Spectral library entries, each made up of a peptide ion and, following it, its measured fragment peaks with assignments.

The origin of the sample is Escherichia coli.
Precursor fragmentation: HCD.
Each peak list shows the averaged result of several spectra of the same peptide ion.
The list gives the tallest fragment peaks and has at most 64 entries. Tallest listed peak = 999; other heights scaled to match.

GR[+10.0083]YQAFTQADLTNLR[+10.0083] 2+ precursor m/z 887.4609
Peak: 90.095 / 479
Peak: 91.054 / 97
Peak: 101.071 / 586 <imm Q>
Peak: 102.055 / 112
Peak: 110.071 / 837
Peak: 120.081 / 356 <imm F>
Peak: 120.095 / 194
Peak: 122.097 / 129
Peak: 136.075 / 784 <imm Y>
Peak: 137.116 / 525
Peak: 167.103 / 220
Peak: 175.119 / 107
Peak: 179.119 / 98
Peak: 181.097 / 149
Peak: 185.092 / 98
Peak: 185.127 / 730 <y1>
Peak: 200.139 / 154 <internal NL-CO>
Peak: 201.123 / 129
Peak: 206.114 / 286
Peak: 207.111 / 396 <b2-NH3>
Peak: 212.148 / 212
Peak: 213.086 / 192
Peak: 216.097 / 228 <internal TN>
Peak: 224.138 / 268 <b2>
Peak: 225.098 / 248
Peak: 228.134 / 103 <internal NL>
Peak: 230.113 / 348 <internal TQ>
Peak: 234.132 / 114
Peak: 258.108 / 220
Peak: 280.187 / 129
Peak: 292.128 / 217 <internal YQ>
Peak: 298.211 / 119 <y2>
Peak: 305.135 / 151
Peak: 315.129 / 109 <internal QAD>
Peak: 327.175 / 98
Peak: 369.177 / 163
Peak: 386.204 / 108
Peak: 398.211 / 101 <y7-NH3(2+)>
Peak: 399.150 / 145
Peak: 452.224 / 173
Peak: 513.302 / 105 <y4>
Peak: 515.259 / 101 <b4>
Peak: 558.302 / 103
Peak: 599.291 / 156
Peak: 612.333 / 194
Peak: 626.385 / 999 <y5>
Peak: 711.402 / 160
Peak: 733.365 / 169 <b6>
Peak: 741.409 / 121 <y6>
Peak: 812.448 / 148 <y7>
Peak: 848.460 / 276
Peak: 858.417 / 123
Peak: 865.447 / 111
Peak: 878.952 / 134 <parent-NH3(2+)>
Peak: 940.506 / 145 <y8>
Peak: 961.541 / 101
Peak: 1005.512 / 99
Peak: 1041.554 / 240 <y9>
Peak: 1062.590 / 229
Peak: 1076.548 / 167
Peak: 1148.533 / 666 <b10>
Peak: 1161.659 / 116
Peak: 1188.620 / 191 <y10>
Peak: 1259.659 / 204 <y11>
ID confidence: 99%

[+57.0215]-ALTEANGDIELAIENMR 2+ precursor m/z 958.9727
Peak: 138.550 / 49
Peak: 169.133 / 70
Peak: 175.118 / 229 <y1>
Peak: 213.742 / 725
Peak: 213.754 / 171
Peak: 213.763 / 191
Peak: 213.772 / 116
Peak: 214.155 / 999 <a2>
Peak: 215.139 / 90 <internal LT>
Peak: 227.176 / 57
Peak: 231.097 / 86 <internal TE>
Peak: 301.774 / 364
Peak: 301.795 / 252
Peak: 302.134 / 96 <internal TEA>
Peak: 306.159 / 59 <y2>
Peak: 313.187 / 51
Peak: 325.186 / 214 <b3-H2O>
Peak: 343.196 / 207 <b3>
Peak: 420.200 / 80 <y3>
Peak: 454.228 / 251 <b4-H2O>
Peak: 497.832 / 72
Peak: 497.990 / 393
Peak: 498.066 / 60
Peak: 522.298 / 55
Peak: 525.266 / 92 <b5-H2O>
Peak: 543.276 / 199 <b5>
Peak: 549.244 / 236 <y4>
Peak: 662.328 / 226 <y5>
Peak: 733.365 / 350 <y6>
Peak: 819.394 / 570
Peak: 846.445 / 304 <y7>
Peak: 890.429 / 79
Peak: 961.469 / 91
Peak: 975.487 / 303 <y8>
Peak: 1071.499 / 53 <b10>
Peak: 1088.571 / 236 <y9>
Peak: 1094.129 / 112
Peak: 1260.622 / 256 <y11>
Peak: 1273.040 / 61
Peak: 1293.679 / 58
Peak: 1374.659 / 262 <y12>
Peak: 1384.793 / 96
Peak: 1445.696 / 257 <y13>
Peak: 1574.725 / 76 <y14>
Peak: 1575.751 / 94 <y14 13C>
Peak: 1675.789 / 351 <y15>
Peak: 1808.588 / 66
ID confidence: 99%

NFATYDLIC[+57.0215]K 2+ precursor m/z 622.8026
Peak: 86.097 / 515 <imm L/I>
Peak: 87.056 / 59 <a1>
Peak: 88.040 / 143 <imm D>
Peak: 91.055 / 58
Peak: 110.072 / 74
Peak: 120.081 / 891 <imm F>
Peak: 124.367 / 57
Peak: 124.375 / 99
Peak: 124.381 / 88
Peak: 124.388 / 254
Peak: 124.396 / 265
Peak: 124.401 / 51
Peak: 124.407 / 444
Peak: 124.417 / 238
Peak: 124.425 / 311
Peak: 124.435 / 151
Peak: 124.439 / 52
Peak: 130.065 / 177
Peak: 131.118 / 63
Peak: 136.076 / 376 <imm Y>
Peak: 147.113 / 57 <y1>
Peak: 167.081 / 62
Peak: 171.113 / 50
Peak: 173.092 / 56 <internal AT>
Peak: 175.086 / 195
Peak: 175.119 / 116
Peak: 185.128 / 53
Peak: 215.138 / 51
Peak: 217.097 / 242
Peak: 233.092 / 55
Peak: 234.123 / 999 <a2>
Peak: 242.150 / 73
Peak: 245.092 / 139 <b2-NH3>
Peak: 262.118 / 341 <b2>
Peak: 274.119 / 86 <internal IC[+57.0215]>
Peak: 278.113 / 215
Peak: 289.132 / 61 <y2-H2O>
Peak: 301.775 / 174
Peak: 301.796 / 113
Peak: 307.143 / 599 <y2>
Peak: 316.129 / 75 <b3-NH3>
Peak: 333.155 / 125 <b3>
Peak: 349.150 / 85
Peak: 380.144 / 124 <internal TYD>
Peak: 392.180 / 64 <internal YDL>
Peak: 420.227 / 149 <y3>
Peak: 450.245 / 67
Peak: 451.181 / 59 <internal ATYD>
Peak: 497.630 / 114
Peak: 532.324 / 201
Peak: 533.311 / 106 <y4>
Peak: 536.271 / 53
Peak: 546.256 / 66
Peak: 564.266 / 64
Peak: 648.338 / 153 <y5>
Peak: 718.423 / 83
Peak: 780.388 / 63
Peak: 781.391 / 146
Peak: 811.403 / 96 <y6>
Peak: 815.474 / 180
Peak: 895.476 / 75
Peak: 912.445 / 156 <y7>
Peak: 966.511 / 115
Peak: 983.485 / 204 <y8>
ID confidence: 99%

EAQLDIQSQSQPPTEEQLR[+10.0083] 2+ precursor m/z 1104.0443
Peak: 90.095 / 37
Peak: 101.071 / 314 <imm Q>
Peak: 108.835 / 36
Peak: 110.071 / 96
Peak: 129.066 / 74
Peak: 129.102 / 65
Peak: 136.075 / 35
Peak: 137.116 / 47
Peak: 155.081 / 58
Peak: 173.092 / 30 <a2>
Peak: 175.118 / 54
Peak: 183.076 / 109 <b2-H2O>
Peak: 185.127 / 147 <y1>
Peak: 186.087 / 49
Peak: 197.128 / 64
Peak: 198.087 / 46
Peak: 199.071 / 42
Peak: 200.102 / 124 <internal AQ>
Peak: 201.087 / 35 <b2>
Peak: 201.123 / 70
Peak: 214.154 / 31
Peak: 225.123 / 60
Peak: 251.150 / 31
Peak: 258.108 / 31 <internal EQ>
Peak: 283.139 / 33
Peak: 285.155 / 34
Peak: 298.210 / 39 <y2>
Peak: 309.118 / 36
Peak: 311.134 / 441 <b3-H2O>
Peak: 326.145 / 32
Peak: 327.129 / 42
Peak: 329.145 / 193 <b3>
Peak: 339.165 / 68
Peak: 340.149 / 82
Peak: 379.196 / 40
Peak: 396.223 / 37
Peak: 411.186 / 31
Peak: 424.218 / 83 <b4-H2O>
Peak: 425.199 / 40 <b4-NH3>
Peak: 426.268 / 103 <y3>
Peak: 428.213 / 40 <internal AQLD>
Peak: 442.229 / 43 <b4>
Peak: 516.267 / 68
Peak: 539.245 / 153 <b5-H2O>
Peak: 554.245 / 47 <internal PPTEE>
Peak: 555.311 / 133 <y4>
Peak: 557.255 / 100 <b5>
Peak: 670.339 / 45 <b6>
Peak: 684.354 / 47 <y5>
Peak: 767.391 / 38 <y6-H2O>
Peak: 795.387 / 46
Peak: 813.403 / 34
Peak: 882.453 / 121 <y7>
Peak: 916.476 / 45
Peak: 961.485 / 153
Peak: 978.506 / 47
Peak: 979.506 / 999 <y8>
Peak: 1090.540 / 51 <y9-NH3>
Peak: 1107.563 / 45 <y9>
Peak: 1194.595 / 145 <y10>
Peak: 1322.654 / 39 <y11>
Peak: 1409.685 / 129 <y12>
Peak: 1520.721 / 37 <y13-NH3>
Peak: 1537.744 / 59 <y13>
ID confidence: 99%